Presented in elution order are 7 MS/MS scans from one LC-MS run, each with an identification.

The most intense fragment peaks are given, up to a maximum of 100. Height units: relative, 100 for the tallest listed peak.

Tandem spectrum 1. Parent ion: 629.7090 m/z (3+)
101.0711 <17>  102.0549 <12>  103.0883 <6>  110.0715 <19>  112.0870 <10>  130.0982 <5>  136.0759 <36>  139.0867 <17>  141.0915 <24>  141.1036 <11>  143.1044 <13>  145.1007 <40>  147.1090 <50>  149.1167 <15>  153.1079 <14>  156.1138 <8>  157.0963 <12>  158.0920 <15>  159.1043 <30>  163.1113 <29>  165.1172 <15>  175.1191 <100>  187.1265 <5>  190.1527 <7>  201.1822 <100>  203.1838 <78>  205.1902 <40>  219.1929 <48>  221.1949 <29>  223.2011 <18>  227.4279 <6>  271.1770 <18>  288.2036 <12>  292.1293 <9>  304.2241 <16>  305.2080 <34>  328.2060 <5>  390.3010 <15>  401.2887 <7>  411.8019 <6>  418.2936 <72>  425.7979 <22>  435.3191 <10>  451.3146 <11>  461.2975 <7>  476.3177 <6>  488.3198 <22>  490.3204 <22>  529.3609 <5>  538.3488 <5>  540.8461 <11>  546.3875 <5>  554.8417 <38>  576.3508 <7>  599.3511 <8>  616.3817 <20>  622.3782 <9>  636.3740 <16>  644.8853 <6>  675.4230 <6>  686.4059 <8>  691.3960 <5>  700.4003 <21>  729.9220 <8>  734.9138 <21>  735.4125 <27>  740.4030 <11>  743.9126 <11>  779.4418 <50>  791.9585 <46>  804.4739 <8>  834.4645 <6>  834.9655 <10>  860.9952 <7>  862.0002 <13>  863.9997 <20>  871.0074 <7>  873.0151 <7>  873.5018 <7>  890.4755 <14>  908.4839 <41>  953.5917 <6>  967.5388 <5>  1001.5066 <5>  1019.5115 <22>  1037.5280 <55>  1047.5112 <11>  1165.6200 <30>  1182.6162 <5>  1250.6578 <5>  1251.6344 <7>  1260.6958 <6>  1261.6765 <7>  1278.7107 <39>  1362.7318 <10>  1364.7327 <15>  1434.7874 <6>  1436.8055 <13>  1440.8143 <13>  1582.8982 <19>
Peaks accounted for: 175.1191 = y1 +R, 288.2036 = y2 +I, 401.2887 = y3 +L, 488.3198 = y4 +S, 616.3817 = y5 +Q, 779.4418 = y6 +Y, 908.4839 = y7 +E, 1037.5280 = y8 +E, 735.4125 = y9^2+ +K(itraq8), 418.2936 = b1 +(itraq8)-L, 425.7979 = b2^2+ +K(itraq8), 490.3204 = b3^2+ +E, 554.8417 = b4^2+ +E, 636.3740 = b5^2+ +Y, 700.4003 = b6^2+ +Q, 743.9126 = b7^2+ +S, 158.0920 = y1-NH3, 271.1770 = y2-NH3, 599.3511 = y5-NH3, 890.4755 = y7-H2O, 1019.5115 = y8-H2O, 691.3960 = b6-H2O^2+, 734.9138 = b7-H2O^2+, 1582.8982 = b8-NH3, 791.9585 = b8-NH3^2+, 390.3010 = a1, 101.0711 = immonium Q, 102.0549 = immonium E, 112.0870 = immonium R-NH3, 136.0759 = immonium Y
Best hit: (itraq8)-LK(itraq8)EEYQSLIR
Probability: 99%
Other candidates: -
PTMs: an iTRAQ 8-plex tag on the N-terminus and an iTRAQ 8-plex tag on K2 | Bonds covered: 9 of 9 | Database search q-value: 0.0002 | Species: Capra hircus | Measured neutral mass: 1886.105 Da

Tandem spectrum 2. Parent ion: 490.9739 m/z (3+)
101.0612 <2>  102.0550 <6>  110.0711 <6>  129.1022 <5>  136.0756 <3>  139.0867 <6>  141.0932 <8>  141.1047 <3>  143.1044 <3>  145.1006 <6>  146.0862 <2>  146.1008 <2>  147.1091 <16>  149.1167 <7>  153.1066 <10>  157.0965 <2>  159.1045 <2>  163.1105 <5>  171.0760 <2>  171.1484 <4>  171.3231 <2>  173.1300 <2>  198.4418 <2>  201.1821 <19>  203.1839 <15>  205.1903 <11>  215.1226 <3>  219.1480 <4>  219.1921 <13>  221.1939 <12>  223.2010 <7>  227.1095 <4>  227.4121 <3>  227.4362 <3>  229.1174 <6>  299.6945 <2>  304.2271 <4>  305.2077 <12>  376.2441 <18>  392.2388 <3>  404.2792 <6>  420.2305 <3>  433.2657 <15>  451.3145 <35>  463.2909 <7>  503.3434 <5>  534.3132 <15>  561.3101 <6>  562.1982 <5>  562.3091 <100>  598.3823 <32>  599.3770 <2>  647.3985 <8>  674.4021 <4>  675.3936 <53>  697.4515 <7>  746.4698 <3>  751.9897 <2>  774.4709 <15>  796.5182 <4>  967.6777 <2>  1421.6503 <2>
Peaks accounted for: 451.3145 = y1 +K(itraq8), 598.3823 = y2 +F, 299.6945 = y2^2+, 697.4515 = y3 +V, 796.5182 = y4 +V, 376.2441 = b1 +(itraq8)-A, 433.2657 = b2 +G, 562.3091 = b3 +E, 675.3936 = b4 +I, 534.3132 = a3, 647.3985 = a4, 102.0550 = immonium E, 305.2077 = tag ion
Best hit: (itraq8)-AGEIVVFK(itraq8)
Probability: 99%
Other candidates: -
PTMs: an iTRAQ 8-plex tag on the N-terminus and an iTRAQ 8-plex tag on K8 | Bonds covered: 7 of 7 | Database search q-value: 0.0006 | Measured neutral mass: 1469.900 Da

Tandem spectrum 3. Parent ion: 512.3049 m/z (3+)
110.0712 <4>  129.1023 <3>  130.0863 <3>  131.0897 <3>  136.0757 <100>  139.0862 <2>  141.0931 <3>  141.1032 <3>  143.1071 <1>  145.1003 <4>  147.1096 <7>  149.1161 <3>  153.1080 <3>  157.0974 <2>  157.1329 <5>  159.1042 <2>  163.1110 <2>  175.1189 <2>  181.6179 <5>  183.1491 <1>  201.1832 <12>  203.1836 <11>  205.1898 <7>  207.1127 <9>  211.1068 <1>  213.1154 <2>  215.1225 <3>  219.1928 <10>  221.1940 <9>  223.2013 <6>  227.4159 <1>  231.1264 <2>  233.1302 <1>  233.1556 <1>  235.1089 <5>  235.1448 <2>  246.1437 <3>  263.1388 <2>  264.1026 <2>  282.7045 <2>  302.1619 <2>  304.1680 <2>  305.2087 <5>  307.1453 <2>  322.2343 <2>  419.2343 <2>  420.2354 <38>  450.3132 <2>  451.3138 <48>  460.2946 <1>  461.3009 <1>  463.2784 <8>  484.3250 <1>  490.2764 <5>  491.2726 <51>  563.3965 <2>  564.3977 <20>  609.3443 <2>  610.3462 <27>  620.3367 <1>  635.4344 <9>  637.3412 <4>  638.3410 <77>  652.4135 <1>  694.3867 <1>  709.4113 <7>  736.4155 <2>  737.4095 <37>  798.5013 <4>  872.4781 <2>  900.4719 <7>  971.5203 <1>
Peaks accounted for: 451.3138 = y1 +K(itraq8), 564.3977 = y2 +I, 282.7045 = y2^2+, 635.4344 = y3 +A, 798.5013 = y4 +Y, 420.2354 = b1 +(itraq8)-D, 491.2726 = b2 +A, 638.3410 = b3 +F, 737.4095 = b4 +V, 900.4719 = b5 +Y, 971.5203 = b6 +A, 620.3367 = b3-H2O, 463.2784 = a2, 610.3462 = a3, 709.4113 = a4, 872.4781 = a5, 235.1448 = VY-CO internal, 263.1388 = VY internal, 136.0757 = immonium Y, 305.2087 = tag ion
Best hit: (itraq8)-DAFVYAIK(itraq8)
Probability: 99%
Other candidates: -
PTMs: an iTRAQ 8-plex tag on the N-terminus and an iTRAQ 8-plex tag on K8 | Bonds covered: 7 of 7 | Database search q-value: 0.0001 | Measured neutral mass: 1533.893 Da

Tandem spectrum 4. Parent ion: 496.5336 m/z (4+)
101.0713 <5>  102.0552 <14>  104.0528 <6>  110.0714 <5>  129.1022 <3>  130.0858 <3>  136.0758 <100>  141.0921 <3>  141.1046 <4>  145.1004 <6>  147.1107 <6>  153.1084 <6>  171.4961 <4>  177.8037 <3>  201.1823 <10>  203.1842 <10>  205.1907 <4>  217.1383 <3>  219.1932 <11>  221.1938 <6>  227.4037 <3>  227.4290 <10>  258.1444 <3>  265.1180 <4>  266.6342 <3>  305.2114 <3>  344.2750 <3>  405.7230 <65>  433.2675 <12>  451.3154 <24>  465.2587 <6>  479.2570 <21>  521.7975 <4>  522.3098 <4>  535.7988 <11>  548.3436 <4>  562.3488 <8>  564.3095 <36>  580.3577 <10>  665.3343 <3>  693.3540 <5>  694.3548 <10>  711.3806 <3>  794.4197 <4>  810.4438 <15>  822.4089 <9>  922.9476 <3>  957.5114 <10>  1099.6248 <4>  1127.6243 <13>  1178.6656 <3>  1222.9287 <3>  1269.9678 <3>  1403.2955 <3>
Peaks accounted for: 451.3154 = y1 +K(itraq8), 580.3577 = y2 +E, 810.4438 = b4, 405.7230 = b4^2+, 957.5114 = b5 +F, 479.2570 = b5^2+, 535.7988 = b6^2+ +L, 1127.6243 = b7 +G, 564.3095 = b7^2+, 562.3488 = y2-H2O, 102.0552 = immonium E, 136.0758 = immonium Y, 305.2114 = tag ion
Best hit: (itraq8)-RFSDFLGLYEK(itraq8)
Probability: 99%
Other candidates: -
PTMs: an iTRAQ 8-plex tag on the N-terminus and an iTRAQ 8-plex tag on K11 | Bonds covered: 6 of 10 | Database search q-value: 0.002 | Measured neutral mass: 1982.105 Da

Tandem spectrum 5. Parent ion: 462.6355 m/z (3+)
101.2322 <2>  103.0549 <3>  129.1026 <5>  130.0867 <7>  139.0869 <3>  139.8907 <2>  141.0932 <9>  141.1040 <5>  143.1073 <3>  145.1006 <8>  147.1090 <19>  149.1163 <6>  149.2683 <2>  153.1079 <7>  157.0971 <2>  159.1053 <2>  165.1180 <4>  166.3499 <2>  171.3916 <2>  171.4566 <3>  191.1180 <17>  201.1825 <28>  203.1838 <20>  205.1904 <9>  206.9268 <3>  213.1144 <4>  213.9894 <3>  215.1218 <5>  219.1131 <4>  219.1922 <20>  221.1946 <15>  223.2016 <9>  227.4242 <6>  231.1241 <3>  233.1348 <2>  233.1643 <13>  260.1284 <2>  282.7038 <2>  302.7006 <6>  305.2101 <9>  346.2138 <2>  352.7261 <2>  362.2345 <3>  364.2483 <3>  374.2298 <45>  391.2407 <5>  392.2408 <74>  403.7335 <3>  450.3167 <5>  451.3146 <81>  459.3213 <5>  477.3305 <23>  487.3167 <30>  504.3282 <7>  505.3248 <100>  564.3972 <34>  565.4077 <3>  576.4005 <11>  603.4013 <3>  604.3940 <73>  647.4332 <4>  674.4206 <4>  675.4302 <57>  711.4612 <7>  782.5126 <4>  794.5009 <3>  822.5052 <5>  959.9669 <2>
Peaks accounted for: 451.3146 = y1 +K(itraq8), 564.3972 = y2 +L, 282.7038 = y2^2+, 711.4612 = y3 +F, 782.5126 = y4 +A, 392.2408 = b1 +(itraq8)-S, 505.3248 = b2 +I, 604.3940 = b3 +V, 675.4302 = b4 +A, 822.5052 = b5 +F, 487.3167 = b2-H2O, 364.2483 = a1, 477.3305 = a2, 576.4005 = a3, 647.4332 = a4, 794.5009 = a5, 191.1180 = AF-CO internal, 219.1131 = AF internal, 305.2101 = tag ion
Best hit: (itraq8)-SIVAFLK(itraq8)
Probability: 90%
Other candidates: (itraq8)-SLVAFLK(itraq8), probability 10%
Mass alone cannot separate the I and L versions.
PTMs: an iTRAQ 8-plex tag on the N-terminus and an iTRAQ 8-plex tag on K7 | Bonds covered: 6 of 6 | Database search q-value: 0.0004 | Measured neutral mass: 1384.885 Da

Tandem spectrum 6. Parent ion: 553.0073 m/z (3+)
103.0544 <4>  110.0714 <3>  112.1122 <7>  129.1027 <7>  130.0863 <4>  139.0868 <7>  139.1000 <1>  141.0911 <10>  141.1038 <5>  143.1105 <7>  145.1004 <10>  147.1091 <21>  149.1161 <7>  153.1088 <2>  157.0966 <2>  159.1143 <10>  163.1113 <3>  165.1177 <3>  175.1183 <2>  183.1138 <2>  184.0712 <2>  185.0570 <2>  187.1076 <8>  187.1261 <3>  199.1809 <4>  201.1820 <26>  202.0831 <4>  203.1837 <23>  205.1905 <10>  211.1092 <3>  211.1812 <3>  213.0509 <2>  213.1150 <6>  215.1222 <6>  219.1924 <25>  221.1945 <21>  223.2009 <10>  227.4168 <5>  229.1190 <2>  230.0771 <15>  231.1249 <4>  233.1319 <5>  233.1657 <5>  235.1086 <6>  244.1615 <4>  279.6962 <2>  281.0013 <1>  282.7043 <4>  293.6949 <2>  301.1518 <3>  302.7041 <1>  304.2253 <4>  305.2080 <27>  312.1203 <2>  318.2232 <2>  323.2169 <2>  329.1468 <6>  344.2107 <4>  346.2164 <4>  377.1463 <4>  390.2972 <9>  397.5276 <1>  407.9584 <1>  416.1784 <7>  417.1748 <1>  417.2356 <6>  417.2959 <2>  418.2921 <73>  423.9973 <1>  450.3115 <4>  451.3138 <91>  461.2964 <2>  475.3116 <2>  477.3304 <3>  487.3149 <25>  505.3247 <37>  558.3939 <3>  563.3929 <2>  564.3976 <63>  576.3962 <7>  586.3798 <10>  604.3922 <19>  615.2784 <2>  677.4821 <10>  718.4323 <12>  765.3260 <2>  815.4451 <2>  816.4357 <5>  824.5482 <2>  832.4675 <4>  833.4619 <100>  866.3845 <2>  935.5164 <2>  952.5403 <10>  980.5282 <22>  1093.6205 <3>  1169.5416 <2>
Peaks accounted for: 451.3138 = y1 +K(itraq8), 564.3976 = y2 +I, 282.7043 = y2^2+, 677.4821 = y3 +I, 824.5482 = y4 +F, 418.2921 = b1 +(itraq8)-I, 505.3247 = b2 +S, 604.3922 = b3 +V, 718.4323 = b4 +N, 833.4619 = b5 +D, 980.5282 = b6 +F, 1093.6205 = b7 +I, 487.3149 = b2-H2O, 586.3798 = b3-H2O, 815.4451 = b5-H2O, 816.4357 = b5-NH3, 390.2972 = a1, 477.3304 = a2, 576.3962 = a3, 187.1076 = SV internal, 230.0771 = ND internal, 305.2080 = tag ion
Best hit: (itraq8)-ISVNDFIIK(itraq8)
Probability: 90%
Other candidates: (itraq8)-LSVNDFLLK(itraq8), probability 10%
Mass alone cannot separate the I and L versions.
PTMs: an iTRAQ 8-plex tag on the N-terminus and an iTRAQ 8-plex tag on K9 | Bonds covered: 8 of 8 | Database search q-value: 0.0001 | Measured neutral mass: 1656.000 Da

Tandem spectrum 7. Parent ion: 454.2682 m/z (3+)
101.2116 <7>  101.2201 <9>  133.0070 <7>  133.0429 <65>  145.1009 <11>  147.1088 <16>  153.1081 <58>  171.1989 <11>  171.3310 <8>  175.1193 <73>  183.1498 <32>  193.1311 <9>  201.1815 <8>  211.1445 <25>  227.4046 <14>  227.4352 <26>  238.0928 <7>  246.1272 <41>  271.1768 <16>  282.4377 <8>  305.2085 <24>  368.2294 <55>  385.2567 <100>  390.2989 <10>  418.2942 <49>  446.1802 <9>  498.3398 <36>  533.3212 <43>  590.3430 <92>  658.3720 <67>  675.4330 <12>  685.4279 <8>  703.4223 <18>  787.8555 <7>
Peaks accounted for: 175.1193 = y1 +R, 385.2567 = y3 +PL, 193.1311 = y3^2+, 498.3398 = y4 +I, 658.3720 = y5 +C(cam), 418.2942 = b1 +(itraq8)-L, 533.3212 = b2 +D, 590.3430 = b3 +G, 703.4223 = b4 +L, 271.1768 = y2-NH3, 368.2294 = y3-NH3, 685.4279 = b4-H2O, 390.2989 = a1, 675.4330 = a4, 183.1498 = IP-CO internal, 211.1445 = IP internal, 133.0429 = immonium C(cam)
Best hit: (itraq8)-LDGLC(cam)IPLR
Probability: 99%
Other candidates: -
PTMs: an iTRAQ 8-plex tag on the N-terminus and carbamidomethylation on C5 | Bonds covered: 7 of 8 | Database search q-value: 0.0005 | Measured neutral mass: 1359.783 Da

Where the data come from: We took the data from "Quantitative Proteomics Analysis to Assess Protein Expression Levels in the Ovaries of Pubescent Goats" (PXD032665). The specimen is from Capra hircus. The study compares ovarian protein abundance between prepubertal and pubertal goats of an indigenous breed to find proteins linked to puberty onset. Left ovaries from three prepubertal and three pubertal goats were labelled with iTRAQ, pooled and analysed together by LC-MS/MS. Conditions of this sample: strain: Anhui white goat; material: ovary; itraq mix: prepubertal and pubertal ovaries. Digest: trypsin. The data come from Q Exactive HF.